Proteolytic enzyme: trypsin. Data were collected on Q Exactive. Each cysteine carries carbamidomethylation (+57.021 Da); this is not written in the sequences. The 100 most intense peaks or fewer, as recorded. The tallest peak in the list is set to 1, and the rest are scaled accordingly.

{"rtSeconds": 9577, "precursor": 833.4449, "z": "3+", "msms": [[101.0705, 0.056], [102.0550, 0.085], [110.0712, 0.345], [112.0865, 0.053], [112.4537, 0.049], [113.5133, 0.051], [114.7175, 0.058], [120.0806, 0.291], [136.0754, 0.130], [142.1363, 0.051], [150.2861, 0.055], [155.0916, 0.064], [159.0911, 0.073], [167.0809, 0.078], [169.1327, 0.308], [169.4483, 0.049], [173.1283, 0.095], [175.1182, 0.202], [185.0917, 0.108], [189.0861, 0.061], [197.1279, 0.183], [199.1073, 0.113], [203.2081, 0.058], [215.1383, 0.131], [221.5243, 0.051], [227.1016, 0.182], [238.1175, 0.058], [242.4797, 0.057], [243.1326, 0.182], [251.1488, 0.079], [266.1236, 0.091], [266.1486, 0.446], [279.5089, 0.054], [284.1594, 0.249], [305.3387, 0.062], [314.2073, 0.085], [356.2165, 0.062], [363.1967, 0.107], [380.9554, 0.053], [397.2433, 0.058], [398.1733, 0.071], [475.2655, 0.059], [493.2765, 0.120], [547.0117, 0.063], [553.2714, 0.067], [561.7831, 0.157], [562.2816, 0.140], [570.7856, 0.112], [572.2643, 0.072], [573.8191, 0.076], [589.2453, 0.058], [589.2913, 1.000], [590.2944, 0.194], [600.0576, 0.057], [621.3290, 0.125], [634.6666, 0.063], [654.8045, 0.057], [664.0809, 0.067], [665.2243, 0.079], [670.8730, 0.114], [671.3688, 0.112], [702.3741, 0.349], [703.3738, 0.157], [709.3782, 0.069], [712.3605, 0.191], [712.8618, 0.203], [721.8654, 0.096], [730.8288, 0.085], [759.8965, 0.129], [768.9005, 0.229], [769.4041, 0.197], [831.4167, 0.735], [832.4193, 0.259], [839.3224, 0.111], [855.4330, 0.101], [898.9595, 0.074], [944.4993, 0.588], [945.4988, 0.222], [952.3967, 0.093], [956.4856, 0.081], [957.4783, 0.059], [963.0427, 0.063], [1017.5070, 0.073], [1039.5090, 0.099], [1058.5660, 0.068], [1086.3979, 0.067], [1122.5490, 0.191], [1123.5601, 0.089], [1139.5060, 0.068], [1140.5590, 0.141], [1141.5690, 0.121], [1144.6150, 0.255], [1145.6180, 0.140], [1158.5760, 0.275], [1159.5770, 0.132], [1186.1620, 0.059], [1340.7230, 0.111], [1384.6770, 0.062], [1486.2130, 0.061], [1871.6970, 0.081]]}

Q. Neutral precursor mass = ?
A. 2497.313 Da; that is (m/z − 1.00728) times 3.

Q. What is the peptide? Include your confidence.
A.
1) ELIHQYATTTPVSILEIPETSR	0.99

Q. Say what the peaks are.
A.
175.1182  y1
363.1967  y3
589.2913  y5
702.3741  y6
831.4167  y7
944.4993  y8
1144.6150  y10
670.8730  y12²⁺
243.1326  b2
356.2165  b3
493.2765  b4
621.3290  b5
855.4330  b7
956.4856  b8
1158.5760  b10
572.2643  y5-NH3
475.2655  b4-H2O
1039.5090  b9-H2O
1140.5590  b10-H2O
570.7856  b10-H2O²⁺
712.3605  b13-H2O²⁺
768.9005  b14-H2O²⁺
102.0550  a1
215.1383  a2
169.1327  int(PV-CO)
189.0861  int(TS)
197.1279  int(PV)
199.1073  int(TP)
227.1016  int(PE)
251.1488  int(IH)
266.1236  int(HQ)
266.1486  int(PVS-H2O)
284.1594  int(PVS)
314.2073  int(SIL)
397.2433  int(PVSI)
101.0705  immonium Q
110.0712  immonium H
112.0865  immonium R-NH3
136.0754  immonium Y
590.2944  y5+i
671.3688  y12²⁺+i
703.3738  y6+i
712.8618  b13-H2O²⁺+i
769.4041  b14-H2O²⁺+i
832.4193  y7+i
945.4988  y8+i
1141.5690  b10-H2O+i
1145.6180  y10+i
1159.5770  b10+i

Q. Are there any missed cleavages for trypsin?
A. Count: 0.

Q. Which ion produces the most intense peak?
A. You are looking at y5 at m/z 589.2913, which corresponds to the last 5 residues (PETSR), charge 1+.

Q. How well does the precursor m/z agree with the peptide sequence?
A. The mass error is +2.6 ppm, as the calculated m/z is 833.4427.

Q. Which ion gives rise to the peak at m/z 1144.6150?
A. The ion at m/z 1144.6150 is y10, corresponding to the last 10 residues (SILEIPETSR), charge 1+.